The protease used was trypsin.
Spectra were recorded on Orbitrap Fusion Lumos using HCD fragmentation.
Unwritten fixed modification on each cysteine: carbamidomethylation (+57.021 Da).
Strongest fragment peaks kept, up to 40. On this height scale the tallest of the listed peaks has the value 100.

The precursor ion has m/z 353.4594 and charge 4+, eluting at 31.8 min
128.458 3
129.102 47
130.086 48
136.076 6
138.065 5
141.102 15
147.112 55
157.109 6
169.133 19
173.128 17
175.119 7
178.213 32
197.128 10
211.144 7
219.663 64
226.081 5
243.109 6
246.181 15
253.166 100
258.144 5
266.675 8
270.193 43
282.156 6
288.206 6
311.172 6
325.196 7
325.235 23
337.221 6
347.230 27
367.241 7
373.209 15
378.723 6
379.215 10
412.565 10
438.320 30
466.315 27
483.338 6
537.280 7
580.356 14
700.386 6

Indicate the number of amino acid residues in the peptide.
Length: 11 residues.

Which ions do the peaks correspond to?
b2-NH3 (253.17), y1 (147.11), y1-NH3 (130.09), y1-H2O (129.10), b2 (270.19), a4 (438.32), y3 (347.23), b4 (466.32), y2 (246.18), b5 (580.36), y4³⁺ (197.13), b3-H2O²⁺ (175.12), b3 (367.24), int NQ (243.11), int PVN (311.17)

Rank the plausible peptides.
LRPVNQNK(gg)TVK, probability 0.99

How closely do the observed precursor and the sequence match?
The m/z calculates to 353.4599, so the error is -1.3 ppm.